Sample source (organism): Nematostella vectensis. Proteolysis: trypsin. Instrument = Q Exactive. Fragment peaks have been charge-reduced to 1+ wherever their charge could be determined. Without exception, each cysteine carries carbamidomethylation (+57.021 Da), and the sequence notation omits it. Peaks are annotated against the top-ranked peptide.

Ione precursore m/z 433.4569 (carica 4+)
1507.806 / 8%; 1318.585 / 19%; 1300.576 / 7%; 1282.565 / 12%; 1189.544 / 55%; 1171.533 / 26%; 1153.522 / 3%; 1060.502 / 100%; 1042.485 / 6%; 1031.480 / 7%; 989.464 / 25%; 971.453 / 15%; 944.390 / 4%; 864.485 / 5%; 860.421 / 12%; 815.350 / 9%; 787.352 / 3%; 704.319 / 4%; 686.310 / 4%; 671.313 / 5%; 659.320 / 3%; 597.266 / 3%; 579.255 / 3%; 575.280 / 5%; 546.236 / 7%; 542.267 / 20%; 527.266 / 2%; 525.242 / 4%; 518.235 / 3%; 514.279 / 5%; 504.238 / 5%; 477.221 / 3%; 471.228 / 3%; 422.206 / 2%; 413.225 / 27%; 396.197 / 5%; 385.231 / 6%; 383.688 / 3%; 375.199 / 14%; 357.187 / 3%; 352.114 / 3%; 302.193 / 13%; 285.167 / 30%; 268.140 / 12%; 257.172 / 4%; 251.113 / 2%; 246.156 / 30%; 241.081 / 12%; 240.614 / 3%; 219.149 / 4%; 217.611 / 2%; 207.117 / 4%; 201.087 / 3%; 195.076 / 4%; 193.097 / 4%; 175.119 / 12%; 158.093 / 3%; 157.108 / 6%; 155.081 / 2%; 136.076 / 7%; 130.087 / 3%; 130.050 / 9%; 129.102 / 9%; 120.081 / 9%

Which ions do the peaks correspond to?
157.108 (y1-H2O), 158.093 (y1-NH3), 175.119 (y1), 201.087 (internal EA), 207.117 (b3++), 246.156 (y2), 257.172 (a2), 268.140 (b2-NH3), 285.167 (b2), 357.187 (y3-H2O), 375.199 (y3), 385.231 (a3), 396.197 (b3-NH3), 413.225 (b3), 422.206 (y7-NH3++), 504.238 (y4), 525.242 (b4-NH3), 542.267 (b4), 575.280 (y5), 671.313 (b5), 686.310 (y6-H2O), 704.319 (y6), 860.421 (y7), 971.453 (y8-H2O), 989.464 (y8), 1042.485 (y9-H2O), 1060.502 (y9), 1171.533 (y10-H2O), 1189.544 (y10), 1300.576 (y11-H2O), 1318.585 (y11)

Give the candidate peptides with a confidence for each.
  RQQEEAEREAEEAR - almost certain